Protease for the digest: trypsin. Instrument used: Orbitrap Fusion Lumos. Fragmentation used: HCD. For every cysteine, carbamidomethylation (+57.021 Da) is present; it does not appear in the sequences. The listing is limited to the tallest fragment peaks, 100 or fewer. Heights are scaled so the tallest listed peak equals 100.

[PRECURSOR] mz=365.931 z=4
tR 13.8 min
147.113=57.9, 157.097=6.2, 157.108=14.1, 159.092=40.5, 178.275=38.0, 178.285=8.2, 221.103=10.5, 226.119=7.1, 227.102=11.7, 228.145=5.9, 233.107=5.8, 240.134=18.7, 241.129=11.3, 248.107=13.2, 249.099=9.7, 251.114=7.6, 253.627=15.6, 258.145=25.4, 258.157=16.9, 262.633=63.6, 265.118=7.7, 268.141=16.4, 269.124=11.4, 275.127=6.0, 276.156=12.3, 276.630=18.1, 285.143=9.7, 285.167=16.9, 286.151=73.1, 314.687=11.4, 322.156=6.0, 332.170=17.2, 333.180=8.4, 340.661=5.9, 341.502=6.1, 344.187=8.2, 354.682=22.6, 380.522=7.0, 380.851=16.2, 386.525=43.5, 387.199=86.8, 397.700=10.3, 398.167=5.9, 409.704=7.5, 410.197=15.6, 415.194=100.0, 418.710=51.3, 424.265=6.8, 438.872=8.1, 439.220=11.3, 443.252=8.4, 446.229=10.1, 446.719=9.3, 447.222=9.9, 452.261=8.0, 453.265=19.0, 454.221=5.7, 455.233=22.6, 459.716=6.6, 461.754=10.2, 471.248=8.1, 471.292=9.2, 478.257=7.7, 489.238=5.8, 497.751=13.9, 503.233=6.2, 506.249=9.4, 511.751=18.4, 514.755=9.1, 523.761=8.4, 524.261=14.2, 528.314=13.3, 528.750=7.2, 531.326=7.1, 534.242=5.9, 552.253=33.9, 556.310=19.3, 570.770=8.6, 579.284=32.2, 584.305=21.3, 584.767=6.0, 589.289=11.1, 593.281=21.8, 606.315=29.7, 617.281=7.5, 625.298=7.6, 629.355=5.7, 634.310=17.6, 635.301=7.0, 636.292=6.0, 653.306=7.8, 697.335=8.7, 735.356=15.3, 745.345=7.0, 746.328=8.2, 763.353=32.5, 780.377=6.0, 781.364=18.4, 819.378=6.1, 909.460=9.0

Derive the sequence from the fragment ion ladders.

With a charge of 4+, the precursor at m/z 365.931 amounts to 1459.695 Da as a neutral molecule.

y series | from C-terminus | start H2O + H+ (19.018):
y1 147.113: +128.095 = K
y2 276.156: +129.043 = E
y3 439.220: +163.064 = Y
y4 625.298: +186.078 = W
y6 909.460: +284.162 = a mass that would fit Q + R
Remainder from the last y ion to MH+: 551.24 = residues left unassigned

The b series is read from the N-terminus and starts from a proton (1.007):
b2 286.151: +285.144 = a mass that would fit E + R, or V + W
b3 415.194: +129.043 = E
b4 552.253: +137.059 = H

Sequence with mass gaps: <gap 285.144>EH<gap 284.162>WYEK.

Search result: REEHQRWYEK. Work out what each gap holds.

285.144: RE, 285.144 by calculation
284.162: QR, 284.160 by calculation
The peptide's calculated mass is 1459.696 Da.

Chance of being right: 99%
Fragment assignments:
| m/z | ion |
|---|---|
| 147.113 | y1 |
| 159.092 | immonium W |
| 258.145 | y2-H2O |
| 258.157 | a2 |
| 268.141 | b2-H2O |
| 269.124 | b2-NH3 |
| 276.156 | y2 |
| 276.630 | b4²⁺ |
| 285.167 | internal-QR |
| 286.151 | b2 |
| 340.661 | b5²⁺ |
| 341.502 | b7³⁺ |
| 387.199 | a3 |
| 398.167 | b3-NH3 |
| 409.704 | b6-H2O²⁺ |
| 410.197 | b6-NH3²⁺ |
| 415.194 | b3 |
| 418.710 | b6²⁺ |
| 438.872 | b9³⁺ |
| 439.220 | y3 |
| 446.229 | y6-H2O²⁺ |
| 446.719 | y6-NH3²⁺ |
| 447.222 | y6-NH3²⁺ iso1 |
| 455.233 | y6²⁺ |
| 471.248 | internal-QRW |
| 503.233 | b7-NH3²⁺ |
| 506.249 | internal-RWY |
| 511.751 | b7²⁺ |
| 514.755 | y7-H2O²⁺ |
| 523.761 | y7²⁺ |
| 524.261 | a4 |
| 534.242 | b4-H2O |
| 552.253 | b4 |
| 579.284 | y8-H2O²⁺ |
| 584.767 | b8-NH3²⁺ |
| 593.281 | b8²⁺ |
| 625.298 | y4 |
| 634.310 | internal-QRWY |
| 909.460 | y6 |